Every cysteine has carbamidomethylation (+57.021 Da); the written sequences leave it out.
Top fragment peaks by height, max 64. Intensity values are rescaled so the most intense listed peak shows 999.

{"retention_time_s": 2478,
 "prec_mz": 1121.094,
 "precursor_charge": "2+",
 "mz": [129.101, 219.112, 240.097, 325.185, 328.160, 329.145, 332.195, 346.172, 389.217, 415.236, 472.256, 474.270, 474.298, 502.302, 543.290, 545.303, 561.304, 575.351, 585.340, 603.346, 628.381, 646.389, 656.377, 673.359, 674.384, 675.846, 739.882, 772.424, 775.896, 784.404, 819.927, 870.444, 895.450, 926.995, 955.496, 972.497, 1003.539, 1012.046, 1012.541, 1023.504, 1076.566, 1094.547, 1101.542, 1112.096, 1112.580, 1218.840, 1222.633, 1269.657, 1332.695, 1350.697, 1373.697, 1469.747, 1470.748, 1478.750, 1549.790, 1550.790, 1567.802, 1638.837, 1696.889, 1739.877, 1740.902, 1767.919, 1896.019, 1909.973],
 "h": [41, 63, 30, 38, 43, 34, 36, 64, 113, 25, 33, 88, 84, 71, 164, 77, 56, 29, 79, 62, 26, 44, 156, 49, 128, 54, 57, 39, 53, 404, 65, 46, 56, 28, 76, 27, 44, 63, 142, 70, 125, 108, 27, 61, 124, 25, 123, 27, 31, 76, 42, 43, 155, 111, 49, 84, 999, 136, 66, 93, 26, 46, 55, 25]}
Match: AFLGLTAPPGSKEAEVQAKQQA [very high]
Modified residues: none | Chemical formula: C99H161N27O32 | Explained intensity: 77% | Bond coverage: 17 of 21 | Source protein: Adapter SH3BGRL (SH3BGRL, O75368) | Protein's organism: Homo sapiens | Precursor neutral mass: 2240.173 Da | Order taken from the database: A1-F2, G10-S11, A14-E15
Assigned peaks:
| m/z | ion |
|---|---|
| 219.112 | b2 |
| 328.160 | y3-H2O |
| 329.145 | y3-NH3 |
| 332.195 | b3 |
| 346.172 | y3 |
| 389.217 | b4 |
| 474.270 | y4 |
| 502.302 | b5 |
| 545.303 | y5 |
| 575.351 | a6 |
| 585.340 | b6-H2O |
| 603.346 | b6 |
| 646.389 | a7 |
| 656.377 | b7-H2O |
| 673.359 | y6 |
| 674.384 | b7 |
| 772.424 | y7 |
| 775.896 | y15-NH3^2 |
| 784.404 | y15^2 |
| 819.927 | y16^2 |
| 870.444 | y17^2 |
| 926.995 | y18^2 |
| 955.496 | y19^2 |
| 972.497 | y9 |
| 1003.539 | b20-H2O^2 |
| 1012.046 | y20^2 |
| 1012.541 | b11 |
| 1076.566 | b21^2 |
| 1101.542 | y10 |
| 1112.096 | prec-H2O^2 |
| 1112.580 | prec-NH3^2 |
| 1373.697 | y13 |
| 1469.747 | b15 |
| 1470.748 | y14 |
| 1549.790 | y15-H2O |
| 1550.790 | y15-NH3 |
| 1567.802 | y15 |
| 1638.837 | y16 |
| 1696.889 | b17 |
| 1739.877 | y17 |
| 1767.919 | b18 |
| 1896.019 | b19 |
| 1909.973 | y19 |

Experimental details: Species of origin: Homo sapiens. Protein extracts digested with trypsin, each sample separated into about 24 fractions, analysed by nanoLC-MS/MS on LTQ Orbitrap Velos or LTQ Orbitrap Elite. How were the ions fragmented? By HCD.